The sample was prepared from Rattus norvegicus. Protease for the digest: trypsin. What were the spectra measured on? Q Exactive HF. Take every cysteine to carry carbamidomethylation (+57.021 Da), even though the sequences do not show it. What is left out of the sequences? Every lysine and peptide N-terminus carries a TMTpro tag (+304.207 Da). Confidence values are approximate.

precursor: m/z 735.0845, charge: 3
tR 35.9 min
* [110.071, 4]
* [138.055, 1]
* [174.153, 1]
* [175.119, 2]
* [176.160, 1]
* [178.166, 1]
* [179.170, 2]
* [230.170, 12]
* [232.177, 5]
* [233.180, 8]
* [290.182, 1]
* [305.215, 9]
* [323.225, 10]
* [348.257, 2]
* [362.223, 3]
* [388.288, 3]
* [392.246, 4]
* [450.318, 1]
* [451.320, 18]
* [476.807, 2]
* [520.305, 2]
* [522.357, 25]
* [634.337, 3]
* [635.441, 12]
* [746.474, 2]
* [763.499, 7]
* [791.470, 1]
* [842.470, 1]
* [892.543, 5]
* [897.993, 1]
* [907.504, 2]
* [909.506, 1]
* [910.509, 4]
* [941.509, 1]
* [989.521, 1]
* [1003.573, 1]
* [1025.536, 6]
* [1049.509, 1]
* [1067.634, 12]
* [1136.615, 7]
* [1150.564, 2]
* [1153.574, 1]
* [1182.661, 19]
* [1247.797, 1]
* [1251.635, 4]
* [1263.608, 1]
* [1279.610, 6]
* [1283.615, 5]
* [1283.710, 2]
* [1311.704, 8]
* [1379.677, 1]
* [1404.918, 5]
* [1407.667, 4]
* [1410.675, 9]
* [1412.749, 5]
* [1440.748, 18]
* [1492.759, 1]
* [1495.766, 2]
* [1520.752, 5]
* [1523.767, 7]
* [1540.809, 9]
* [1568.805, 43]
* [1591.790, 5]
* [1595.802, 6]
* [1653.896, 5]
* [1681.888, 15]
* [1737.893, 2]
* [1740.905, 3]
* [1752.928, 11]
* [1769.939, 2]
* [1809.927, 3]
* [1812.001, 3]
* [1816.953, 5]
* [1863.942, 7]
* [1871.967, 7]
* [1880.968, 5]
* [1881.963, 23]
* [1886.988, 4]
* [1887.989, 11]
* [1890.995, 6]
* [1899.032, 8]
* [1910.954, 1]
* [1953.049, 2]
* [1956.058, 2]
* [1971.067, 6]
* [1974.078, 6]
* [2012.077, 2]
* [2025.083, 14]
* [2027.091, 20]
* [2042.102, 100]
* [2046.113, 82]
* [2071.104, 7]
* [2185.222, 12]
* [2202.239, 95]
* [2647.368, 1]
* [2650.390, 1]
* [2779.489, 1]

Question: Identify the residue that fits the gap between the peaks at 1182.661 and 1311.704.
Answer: Subtraction gives 129.043, which matches the residue mass of glutamate (E) (129.043).

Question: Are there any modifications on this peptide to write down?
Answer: No modification to report.

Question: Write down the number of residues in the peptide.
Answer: A total of 11 residues.

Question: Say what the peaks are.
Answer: y1 +K 451.32, y2 +A 522.36, y3 +I 635.44, y4 +Q 763.50, y5 +E 892.54, y7 +DE 1136.62, y8 +D 1251.64, y9^2+ +K 842.47, y10 +Q 1812.00, b1 +S 392.25, b2 +Q 520.31, b3^2+ +K 476.81, b4 +D 1067.63, b5 +D 1182.66, b6 +E 1311.70, b7 +E 1440.75, b8 +Q 1568.81, b9 +I 1681.89, b10 +A 1752.93, y4-NH3 746.47, y6-H2O 1003.57, y10-NH3^2+ 897.99, a6 1283.71, a7 1412.75, a8 1540.81, a9 1653.90, intact tag 305.22

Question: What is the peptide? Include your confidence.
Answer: SQKDDEEQIAK
Chance of being right: 0.99

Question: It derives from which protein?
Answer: ESF1 homolog (Esf1, Q76MT4), residues 562 to 572.

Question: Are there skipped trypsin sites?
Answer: 1, on the C-terminal side of K3.

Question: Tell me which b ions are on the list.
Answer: b1, b2, b3, b4, b5, b6, b7, b8, b9 and b10.